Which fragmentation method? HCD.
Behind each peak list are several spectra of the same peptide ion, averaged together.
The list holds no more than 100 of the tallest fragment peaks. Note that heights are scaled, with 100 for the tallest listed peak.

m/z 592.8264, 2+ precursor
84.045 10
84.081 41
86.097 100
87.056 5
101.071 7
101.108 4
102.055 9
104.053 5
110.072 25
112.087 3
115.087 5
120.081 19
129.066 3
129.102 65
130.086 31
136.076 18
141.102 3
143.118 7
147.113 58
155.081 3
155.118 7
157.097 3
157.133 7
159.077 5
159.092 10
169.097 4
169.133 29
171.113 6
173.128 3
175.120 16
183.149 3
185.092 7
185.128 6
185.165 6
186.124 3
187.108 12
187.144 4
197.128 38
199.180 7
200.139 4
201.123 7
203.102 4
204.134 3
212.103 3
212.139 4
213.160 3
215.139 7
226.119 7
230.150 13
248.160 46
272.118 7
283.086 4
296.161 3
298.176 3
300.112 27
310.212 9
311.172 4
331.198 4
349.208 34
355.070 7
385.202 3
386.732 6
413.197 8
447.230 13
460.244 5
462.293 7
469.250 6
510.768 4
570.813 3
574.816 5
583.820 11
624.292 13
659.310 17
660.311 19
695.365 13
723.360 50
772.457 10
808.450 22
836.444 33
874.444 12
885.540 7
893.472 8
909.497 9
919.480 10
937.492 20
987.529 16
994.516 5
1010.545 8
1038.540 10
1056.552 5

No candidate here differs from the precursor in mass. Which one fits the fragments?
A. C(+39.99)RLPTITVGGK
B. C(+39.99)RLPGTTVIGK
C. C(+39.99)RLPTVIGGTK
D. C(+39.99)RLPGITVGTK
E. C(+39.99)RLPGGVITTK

Answer: E
Ion types: b and y; matched: 8 for A, 8 for B, 10 for C, 10 for D and 15 for E.

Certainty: secure, 99%
Annotated peaks:
86.097  imm(L/I)
129.102  y(1)-18
147.113  y(1)
723.360  b(7)
248.160  y(2)
84.081  imm(K-17)
197.128  int. IT-18
349.208  y(3)
836.444  b(8)
130.086  y(1)-17
300.112  b(2)
808.450  a(8)
937.492  b(9)
230.150  y(2)-18
624.292  b(6)
695.365  a(7)
583.820  prec-18^2
1038.540  b(10)
772.457  y(8)
919.480  b(9)-18
909.497  a(9)
1010.545  a(10)
413.197  b(3)
185.092  int. TT-18
885.540  y(9)
462.293  y(4)
215.139  int. IT
272.118  a(2)
469.250  b(9)^2
185.165  int. VI-28
386.732  y(8)^2
460.244  b(9)-18^2
311.172  int. PGGV
187.144  int. IT-28
101.108  imm(K)
510.768  b(10)-18^2
283.086  b(2)-17
331.198  y(3)-18
203.102  int. TT
112.087  imm(R-17)
385.202  a(3)
213.160  int. VI
212.103  int. PGG
157.097  int. GV
155.081  int. PG